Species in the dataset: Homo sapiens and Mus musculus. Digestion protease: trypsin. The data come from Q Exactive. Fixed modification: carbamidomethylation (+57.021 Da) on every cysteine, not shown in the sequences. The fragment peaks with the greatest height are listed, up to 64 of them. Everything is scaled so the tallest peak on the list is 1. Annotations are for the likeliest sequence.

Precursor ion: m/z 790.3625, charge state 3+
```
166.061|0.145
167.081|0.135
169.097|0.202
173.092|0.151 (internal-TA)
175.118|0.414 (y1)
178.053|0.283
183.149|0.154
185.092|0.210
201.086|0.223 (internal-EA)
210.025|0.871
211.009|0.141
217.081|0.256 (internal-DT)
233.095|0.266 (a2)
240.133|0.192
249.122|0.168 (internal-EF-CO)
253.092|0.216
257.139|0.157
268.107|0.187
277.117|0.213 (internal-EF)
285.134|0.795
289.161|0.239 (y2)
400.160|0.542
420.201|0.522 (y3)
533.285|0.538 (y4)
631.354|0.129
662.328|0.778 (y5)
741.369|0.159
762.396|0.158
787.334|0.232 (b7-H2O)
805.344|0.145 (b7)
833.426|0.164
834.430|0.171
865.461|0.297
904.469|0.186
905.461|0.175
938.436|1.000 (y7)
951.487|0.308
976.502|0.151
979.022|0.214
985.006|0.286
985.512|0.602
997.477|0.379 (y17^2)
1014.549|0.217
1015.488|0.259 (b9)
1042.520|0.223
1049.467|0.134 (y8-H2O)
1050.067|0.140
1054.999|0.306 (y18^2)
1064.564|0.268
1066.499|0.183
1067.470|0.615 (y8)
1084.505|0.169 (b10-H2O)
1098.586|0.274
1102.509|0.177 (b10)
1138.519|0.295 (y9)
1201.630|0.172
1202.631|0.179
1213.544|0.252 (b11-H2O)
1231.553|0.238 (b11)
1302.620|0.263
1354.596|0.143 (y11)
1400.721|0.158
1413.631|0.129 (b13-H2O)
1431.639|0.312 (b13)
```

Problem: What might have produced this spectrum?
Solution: EMDTARTPLSEAEFEEIMNR, probability 0.99
Likely also present: FHDPDSAVVAQHLTNTVFVDR [z=3] - b2 285.134, b3 400.160, y8 951.487, y9 1064.564, y10 1201.630, y12 1400.721